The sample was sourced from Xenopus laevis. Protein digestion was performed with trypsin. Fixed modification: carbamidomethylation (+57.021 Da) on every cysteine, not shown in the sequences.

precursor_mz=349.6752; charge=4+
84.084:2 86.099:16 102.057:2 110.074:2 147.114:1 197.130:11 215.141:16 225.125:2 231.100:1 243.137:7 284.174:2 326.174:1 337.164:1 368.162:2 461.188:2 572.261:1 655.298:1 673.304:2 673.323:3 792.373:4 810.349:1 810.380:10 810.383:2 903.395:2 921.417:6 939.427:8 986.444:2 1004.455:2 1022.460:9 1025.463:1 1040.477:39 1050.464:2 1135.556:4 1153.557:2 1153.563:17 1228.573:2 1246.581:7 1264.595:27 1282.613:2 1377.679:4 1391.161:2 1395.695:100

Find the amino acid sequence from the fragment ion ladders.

The 4+ precursor ion, m/z 349.6752, has neutral mass 1394.672 Da.

y ladder from the C-terminus, baseline water + proton = 19.018:
y1 147.114: +128.096 = K
y2 284.174: +137.060 = H
y4 572.261: +288.087 = a gap that could be C(+57.02) + Q
y5 673.304: +101.043 = T
y6 810.380: +137.076 = H
y7 939.427: +129.047 = E
y8 1040.477: +101.050 = T
y9 1153.557: +113.080 = L/I
y10 1282.613: +129.056 = E
Mass difference, last y ion to MH+: 113.07 = L/I

From these steps alone: LELTEHT<288.087>HK. Mass does not tell L from I, so L stands for either.

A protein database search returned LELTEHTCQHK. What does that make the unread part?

288.087 Da is C(cam)Q, whose residues add up to 288.089.
Peptide mass: 1394.661 Da (calculated).

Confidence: very high, 99%
Fragment ions: 84.084: Imm-K-NH3; 86.099: Imm-L/I; 102.057: Imm-E; 110.074: Imm-H; 147.114: y1; 215.141: a2; 225.125: b2-H2O; 231.100: internal TE; 243.137: b2; 284.174: y2; 337.164: y5++; 368.162: internal TEH; 572.261: y4; 655.298: y5-H2O; 673.304: y5; 792.373: y6-H2O; 810.380: y6; 921.417: y7-H2O; 939.427: y7; 1022.460: y8-H2O; 1040.477: y8; 1135.556: y9-H2O; 1153.557: y9; 1264.595: y10-H2O; 1282.613: y10; 1395.695: p